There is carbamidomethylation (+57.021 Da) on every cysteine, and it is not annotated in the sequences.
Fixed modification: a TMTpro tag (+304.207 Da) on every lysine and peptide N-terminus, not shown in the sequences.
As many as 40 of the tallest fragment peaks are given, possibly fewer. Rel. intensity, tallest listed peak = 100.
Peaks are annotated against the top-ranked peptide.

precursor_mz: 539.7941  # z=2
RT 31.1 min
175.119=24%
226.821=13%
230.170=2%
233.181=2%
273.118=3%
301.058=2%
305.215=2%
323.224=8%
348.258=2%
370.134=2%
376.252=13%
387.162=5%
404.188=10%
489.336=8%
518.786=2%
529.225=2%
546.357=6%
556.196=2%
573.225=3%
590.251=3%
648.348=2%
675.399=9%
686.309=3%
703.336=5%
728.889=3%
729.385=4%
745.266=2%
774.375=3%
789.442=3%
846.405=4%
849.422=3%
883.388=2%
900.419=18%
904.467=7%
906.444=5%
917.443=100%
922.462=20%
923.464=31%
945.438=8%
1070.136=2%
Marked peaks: y1 175.12, y3 404.19, y5 590.25, y6 703.34, b1 376.25, b2 489.34, b3 546.36, b4 675.40, b5 789.44, b6 904.47, y2-17 273.12, y3-17 387.16, y5-17 573.23, y6-17 686.31, a1 348.26, intact tag 305.22
Peptide call: AIGENDR
ID confidence: 0.99
Modified residues: only the fixed ones
Theoretical neutral mass: 1077.5739 Da
Matched intensity: 31%
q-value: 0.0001
Source protein: DNA polymerase III subunit delta (Bd1464, Q6MN02)
Protein's organism: Bdellovibrio bacteriovorus
Observed mass: 1077.574 Da
Stretches of unproven order: none

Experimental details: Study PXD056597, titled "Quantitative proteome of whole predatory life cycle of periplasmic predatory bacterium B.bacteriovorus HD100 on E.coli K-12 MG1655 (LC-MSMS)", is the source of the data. The biological material was derived from Bdellovibrio bacteriovorus HD100. Recorded for this sample: strain: HD100 and K-12 MG1655; material: cell pellet; genotype: wild type; medium: Ca/HEPES buffer. The peptides result from digestion with trypsin. Measurements were performed with Orbitrap Fusion Lumos as the instrument.